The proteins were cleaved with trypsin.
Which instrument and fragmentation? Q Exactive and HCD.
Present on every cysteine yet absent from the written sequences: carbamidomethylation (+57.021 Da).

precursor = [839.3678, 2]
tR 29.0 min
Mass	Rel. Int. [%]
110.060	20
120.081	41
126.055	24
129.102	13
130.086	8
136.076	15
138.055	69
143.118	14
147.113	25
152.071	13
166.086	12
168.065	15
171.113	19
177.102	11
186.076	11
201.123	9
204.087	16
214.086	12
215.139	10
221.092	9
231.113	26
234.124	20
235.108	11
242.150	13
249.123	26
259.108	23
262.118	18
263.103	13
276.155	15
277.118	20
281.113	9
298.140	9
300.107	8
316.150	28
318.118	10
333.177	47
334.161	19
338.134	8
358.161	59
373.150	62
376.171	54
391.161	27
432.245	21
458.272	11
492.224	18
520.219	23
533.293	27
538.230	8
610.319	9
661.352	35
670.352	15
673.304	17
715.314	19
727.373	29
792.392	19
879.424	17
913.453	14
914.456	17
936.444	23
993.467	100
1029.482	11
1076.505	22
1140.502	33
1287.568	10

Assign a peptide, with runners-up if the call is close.
EFNFM[Oxidation]GGSMGATVGEK
Probability correct: 99%
Alternatives: nothing close

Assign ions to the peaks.
120.08 (imm. F), 129.10 (y1-H2O), 130.09 (y1-NH3), 147.11 (y1), 201.12 (internal TV), 234.12 (internal FN-CO), 249.12 (a2), 259.11 (b2-H2O), 262.12 (internal FN), 276.16 (y2), 277.12 (b2), 316.15 (y3-NH3), 333.18 (y3), 373.15 (b3-H2O), 391.16 (b3), 432.25 (y4), 520.22 (b4-H2O), 533.29 (y5), 538.23 (b4), 661.35 (y7), 792.39 (y8), 879.42 (y9), 936.44 (y10), 993.47 (y11), 1076.51 (y12-CH4SO), 1140.50 (y12), 1287.57 (y13)

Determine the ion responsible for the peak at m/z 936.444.
m/z 936.444 = y10; the last 10 residues (GSMGATVGEK), charge 1+.

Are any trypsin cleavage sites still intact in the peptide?
There are none.

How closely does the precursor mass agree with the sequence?
With a calculated m/z of 839.3660, the error comes to +2.1 ppm.

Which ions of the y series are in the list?
y1, y2, y3, y4, y5, y7, y8, y9, y10, y11, y12 and y13.